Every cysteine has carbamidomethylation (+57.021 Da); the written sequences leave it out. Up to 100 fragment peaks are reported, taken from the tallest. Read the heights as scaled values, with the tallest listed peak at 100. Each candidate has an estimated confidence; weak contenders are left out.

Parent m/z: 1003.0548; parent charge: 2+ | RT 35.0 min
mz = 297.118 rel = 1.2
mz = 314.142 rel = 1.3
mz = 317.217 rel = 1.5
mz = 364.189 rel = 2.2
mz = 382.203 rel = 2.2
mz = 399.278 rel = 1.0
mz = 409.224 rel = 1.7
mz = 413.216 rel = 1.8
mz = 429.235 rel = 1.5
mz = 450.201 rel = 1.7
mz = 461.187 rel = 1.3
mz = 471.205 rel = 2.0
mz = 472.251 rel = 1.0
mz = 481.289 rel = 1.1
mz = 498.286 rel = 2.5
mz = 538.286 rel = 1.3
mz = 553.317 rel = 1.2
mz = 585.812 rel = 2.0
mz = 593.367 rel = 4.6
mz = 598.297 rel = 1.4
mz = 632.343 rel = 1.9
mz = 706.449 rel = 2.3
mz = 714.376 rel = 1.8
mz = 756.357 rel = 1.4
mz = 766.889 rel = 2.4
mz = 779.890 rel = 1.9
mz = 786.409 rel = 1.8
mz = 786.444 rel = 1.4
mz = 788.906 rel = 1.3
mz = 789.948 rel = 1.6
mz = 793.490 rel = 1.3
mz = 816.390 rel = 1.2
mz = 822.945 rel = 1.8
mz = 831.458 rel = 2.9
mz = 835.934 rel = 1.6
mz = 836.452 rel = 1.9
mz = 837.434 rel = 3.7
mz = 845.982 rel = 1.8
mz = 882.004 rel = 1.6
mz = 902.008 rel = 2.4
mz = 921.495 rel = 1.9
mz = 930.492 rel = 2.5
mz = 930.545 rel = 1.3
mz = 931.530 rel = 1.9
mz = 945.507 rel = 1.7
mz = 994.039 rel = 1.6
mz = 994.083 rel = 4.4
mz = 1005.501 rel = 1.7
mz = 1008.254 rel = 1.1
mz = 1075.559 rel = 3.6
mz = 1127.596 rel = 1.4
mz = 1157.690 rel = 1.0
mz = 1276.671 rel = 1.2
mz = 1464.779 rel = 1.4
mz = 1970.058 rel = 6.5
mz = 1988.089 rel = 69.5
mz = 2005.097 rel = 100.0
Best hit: QNAIVANHNLHSLYLIGK (0.90)
PTMs: none | Chemical formula: C90H145N27O25 | Theoretical neutral mass: 2004.0905 Da | Precursor mass error: +2.3 ppm | Cleavages seen: 9 of 17 | Source protein: WecG/TagA-family glycosyltransferase HfsJ (hfsJ, A0A0H3C3R6) | Location: 59-76 | Organism: Caulobacter vibrioides | Precursor neutral mass: 2004.095 Da | Order not fixed by the main ion series: Q1-N2, V5-H8, N9-L10, Y14-L15, I16-K18
Matched peaks: 2005.097 precursor, 593.367 y5, 1075.559 b10, 930.492 y17-NH3²⁺, 706.449 y6, 779.890 b14-NH3²⁺, 921.495 b17-NH3²⁺, 409.224 b4-H2O, 882.004 y16²⁺, 789.948 y14²⁺, 835.934 b15-H2O²⁺, 994.039 precursor-H2O²⁺, 317.217 y3, 598.297 b11-NH3²⁺, 793.490 y7, 930.545 y8, 314.142 b3, 538.286 b10²⁺, 297.118 b3-NH3, 1157.690 y10

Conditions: Source species: Caulobacter vibrioides NA1000. Protein cleavage by trypsin. Recorded on timsTOF Pro.